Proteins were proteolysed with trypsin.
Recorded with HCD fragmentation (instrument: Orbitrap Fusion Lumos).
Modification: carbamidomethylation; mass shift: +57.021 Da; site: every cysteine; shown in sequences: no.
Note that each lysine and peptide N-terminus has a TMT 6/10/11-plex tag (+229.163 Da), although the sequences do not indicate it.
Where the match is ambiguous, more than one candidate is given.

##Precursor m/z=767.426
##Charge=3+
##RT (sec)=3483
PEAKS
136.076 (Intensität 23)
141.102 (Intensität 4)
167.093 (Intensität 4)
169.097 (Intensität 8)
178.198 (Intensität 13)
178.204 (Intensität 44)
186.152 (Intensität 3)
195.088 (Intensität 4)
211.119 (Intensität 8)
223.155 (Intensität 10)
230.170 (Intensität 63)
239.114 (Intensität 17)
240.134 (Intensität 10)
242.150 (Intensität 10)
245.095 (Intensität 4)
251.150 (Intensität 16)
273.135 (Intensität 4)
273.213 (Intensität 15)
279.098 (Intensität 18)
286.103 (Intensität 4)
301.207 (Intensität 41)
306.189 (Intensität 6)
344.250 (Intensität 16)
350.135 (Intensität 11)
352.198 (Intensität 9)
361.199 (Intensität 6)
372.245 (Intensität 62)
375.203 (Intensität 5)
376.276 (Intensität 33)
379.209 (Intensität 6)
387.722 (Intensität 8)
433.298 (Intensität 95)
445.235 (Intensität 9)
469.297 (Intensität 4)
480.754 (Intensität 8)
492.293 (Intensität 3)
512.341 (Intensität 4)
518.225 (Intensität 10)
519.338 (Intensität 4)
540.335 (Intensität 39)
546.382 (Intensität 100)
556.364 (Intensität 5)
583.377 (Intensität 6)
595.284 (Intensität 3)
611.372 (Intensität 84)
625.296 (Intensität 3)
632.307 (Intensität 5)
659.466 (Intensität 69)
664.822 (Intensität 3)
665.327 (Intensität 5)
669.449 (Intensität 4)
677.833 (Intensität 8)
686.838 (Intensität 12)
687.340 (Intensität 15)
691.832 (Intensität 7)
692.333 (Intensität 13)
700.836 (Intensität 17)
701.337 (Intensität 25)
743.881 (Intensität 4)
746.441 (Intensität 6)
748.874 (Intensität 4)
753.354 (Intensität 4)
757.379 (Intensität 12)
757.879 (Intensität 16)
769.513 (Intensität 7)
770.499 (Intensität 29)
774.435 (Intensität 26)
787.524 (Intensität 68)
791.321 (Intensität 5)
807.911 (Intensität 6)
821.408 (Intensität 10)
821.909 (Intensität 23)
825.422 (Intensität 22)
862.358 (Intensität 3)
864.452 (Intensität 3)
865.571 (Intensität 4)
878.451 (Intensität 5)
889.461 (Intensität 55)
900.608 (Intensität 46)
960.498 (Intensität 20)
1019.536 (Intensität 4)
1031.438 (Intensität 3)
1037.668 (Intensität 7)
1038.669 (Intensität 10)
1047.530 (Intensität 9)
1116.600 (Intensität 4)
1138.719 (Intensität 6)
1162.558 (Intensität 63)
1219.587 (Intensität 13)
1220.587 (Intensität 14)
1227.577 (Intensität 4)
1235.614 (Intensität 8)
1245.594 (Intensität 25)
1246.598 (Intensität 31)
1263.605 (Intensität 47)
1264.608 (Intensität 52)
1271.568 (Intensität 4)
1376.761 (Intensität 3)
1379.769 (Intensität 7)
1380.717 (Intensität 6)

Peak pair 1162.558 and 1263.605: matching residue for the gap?
The gap amounts to 101.047; the matching residue is threonine (T) at residue mass 101.048.

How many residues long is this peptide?
It has 18 residues.

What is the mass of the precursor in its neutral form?
Applying (m/z − 1.00728) × 3 yields 2299.256 Da.

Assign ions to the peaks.
136.076: immonium Y, 141.102: internal AP-CO, 169.097: internal AP, 211.119: internal TH-CO, 223.155: internal HL-CO, 230.170: intact tag, 239.114: internal TH, 240.134: internal APA, 242.150: internal LQ, 251.150: internal HL, 273.213: a1, 279.098: internal YD, 301.207: b1, 344.250: a2, 350.135: internal AYD, 352.198: internal THL, 372.245: b2, 376.276: y1, 379.209: internal HLQ, 433.298: y2, 469.297: b3, 492.293: internal HLQI, 512.341: a4, 518.225: internal PAAYD, 519.338: y7^2+, 540.335: b4, 546.382: y3, 583.377: a5, 611.372: b5, 659.466: y4, 691.832: b12-H2O^2+, 700.836: b12^2+, 701.337: b12^2+ iso1, 746.441: a6, 757.379: b13^2+, 757.879: b13^2+ iso1, 770.499: y5-NH3, 774.435: b6, 787.524: y5, 821.408: b14^2+, 889.461: b7, 900.608: y6, 960.498: b8, 1019.536: a9, 1037.668: y7, 1047.530: b9, 1138.719: y8, 1162.558: b10, 1235.614: a11, 1245.594: b11-H2O, 1246.598: b11-H2O iso1, 1263.605: b11, 1264.608: b11 iso1

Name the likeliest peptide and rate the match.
{"AAPAAYDASDTHLQILGK": "99%"}

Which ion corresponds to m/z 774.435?
What appears at m/z 774.435 is b6, namely the first 6 residues (AAPAAY), charge 1+.

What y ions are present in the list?
y1, y2, y3, y4, y5, y6, y7 and y8.